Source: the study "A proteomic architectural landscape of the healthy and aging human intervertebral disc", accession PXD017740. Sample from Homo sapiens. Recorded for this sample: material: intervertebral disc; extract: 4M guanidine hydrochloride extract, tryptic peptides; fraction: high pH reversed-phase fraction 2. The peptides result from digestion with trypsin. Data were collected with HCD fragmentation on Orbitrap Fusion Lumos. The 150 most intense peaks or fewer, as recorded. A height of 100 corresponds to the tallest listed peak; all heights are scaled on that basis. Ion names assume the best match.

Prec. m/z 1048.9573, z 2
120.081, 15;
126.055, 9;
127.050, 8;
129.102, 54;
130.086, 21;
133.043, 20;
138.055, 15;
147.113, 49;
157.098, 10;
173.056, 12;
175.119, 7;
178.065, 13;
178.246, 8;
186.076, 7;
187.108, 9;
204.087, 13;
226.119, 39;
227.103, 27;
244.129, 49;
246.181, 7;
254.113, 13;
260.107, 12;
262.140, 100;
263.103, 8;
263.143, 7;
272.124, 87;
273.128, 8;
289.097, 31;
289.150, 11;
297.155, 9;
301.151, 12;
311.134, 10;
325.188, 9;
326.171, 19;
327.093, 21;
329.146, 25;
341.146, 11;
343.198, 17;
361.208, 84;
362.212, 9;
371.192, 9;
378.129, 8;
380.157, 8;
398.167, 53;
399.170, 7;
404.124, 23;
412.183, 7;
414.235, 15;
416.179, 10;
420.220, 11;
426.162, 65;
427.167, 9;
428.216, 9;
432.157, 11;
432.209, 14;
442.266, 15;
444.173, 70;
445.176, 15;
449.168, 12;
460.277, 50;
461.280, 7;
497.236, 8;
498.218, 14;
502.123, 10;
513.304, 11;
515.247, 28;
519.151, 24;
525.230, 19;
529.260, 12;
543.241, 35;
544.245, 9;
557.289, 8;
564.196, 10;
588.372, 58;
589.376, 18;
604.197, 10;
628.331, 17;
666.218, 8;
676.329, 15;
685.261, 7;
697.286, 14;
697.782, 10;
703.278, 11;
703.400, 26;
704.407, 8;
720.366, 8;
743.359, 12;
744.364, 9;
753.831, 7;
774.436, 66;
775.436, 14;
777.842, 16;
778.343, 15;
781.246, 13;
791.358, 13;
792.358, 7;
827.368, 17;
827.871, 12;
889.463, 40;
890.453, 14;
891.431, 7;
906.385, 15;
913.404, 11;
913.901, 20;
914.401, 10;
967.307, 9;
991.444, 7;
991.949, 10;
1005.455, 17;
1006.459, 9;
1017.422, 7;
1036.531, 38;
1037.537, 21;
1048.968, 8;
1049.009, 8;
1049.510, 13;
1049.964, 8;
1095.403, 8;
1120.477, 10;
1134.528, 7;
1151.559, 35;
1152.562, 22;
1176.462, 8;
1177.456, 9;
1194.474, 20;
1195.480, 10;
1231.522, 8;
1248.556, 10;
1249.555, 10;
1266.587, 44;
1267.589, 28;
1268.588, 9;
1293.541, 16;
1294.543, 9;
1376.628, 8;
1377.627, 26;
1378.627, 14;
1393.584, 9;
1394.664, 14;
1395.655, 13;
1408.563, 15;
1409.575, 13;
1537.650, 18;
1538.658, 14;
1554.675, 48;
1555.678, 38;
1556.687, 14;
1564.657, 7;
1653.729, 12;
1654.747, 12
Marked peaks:
147.113	y1 +K
262.140	y2 +D
361.208	y3 +V
460.277	y4 +V
588.372	y5 +K
703.400	y6 +D
774.436	y7 +A
889.463	y8 +D
1036.531	y9 +F
1151.559	y10 +D
1266.587	y11 +D
1554.675	y13 +C(cam)Q
777.842	y13 2+
827.368	y14 2+ +V
913.404	y16 2+ +GD
991.444	y18 2+ +GV
173.056	b2 +DG
272.124	b3 +V
329.146	b4 +G
444.173	b5 +D
543.241	b6 +V
703.278	b7 +C(cam)
129.102	y1-H2O
130.086	y1-NH3
343.198	y3-H2O
442.266	y4-H2O
1134.528	y10-NH3
1376.628	y12-H2O
1377.627	y12-NH3
1537.650	y13-NH3
254.113	b3-H2O
311.134	b4-H2O
426.162	b5-H2O
525.230	b6-H2O
685.261	b7-H2O
244.129	a3
301.151	a4
416.179	a5
515.247	a6
157.098	internal GV
260.107	internal VC(cam)
263.103	internal DF
289.097	internal C(cam)Q
371.192	internal VGDV
378.129	internal DDF
404.124	internal C(cam)QD
414.235	internal ADKV
432.157	internal GDVC(cam)
449.168	internal DFDA
519.151	internal C(cam)QDD
120.081	F immonium
133.043	C(cam) immonium
263.143	y2 iso1
273.128	b3 iso1
362.212	y3 iso1
427.167	b5-H2O iso1
445.176	b5 iso1
461.280	y4 iso1
544.245	b6 iso1
589.376	y5 iso1
704.407	y6 iso1
775.436	y7 iso1
778.343	y13 2+ iso1
827.871	y14 2+ iso1
913.901	y16 2+ iso1
914.401	y16 2+ iso2
991.949	y18 2+ iso1
1037.537	y9 iso1
1152.562	y10 iso1
1267.589	y11 iso1
1268.588	y11 iso2
1378.627	y12-NH3 iso1
1538.658	y13-NH3 iso1
1555.678	y13 iso1
1556.687	y13 iso2
Peptide call: DGVGDVC(cam)QDDFDADKVVDK
Probability correct: 99%
PTMs: carbamidomethylation on C7
Elemental formula: C86H133N23O36S
Calculated monoisotopic mass: 2095.9004 Da
Precursor mass error: -0.2 ppm
Source protein: Cartilage oligomeric matrix protein (COMP, P49747)
Protein positions: 498-516
Organism: Homo sapiens
Residues whose order the peaks leave open: none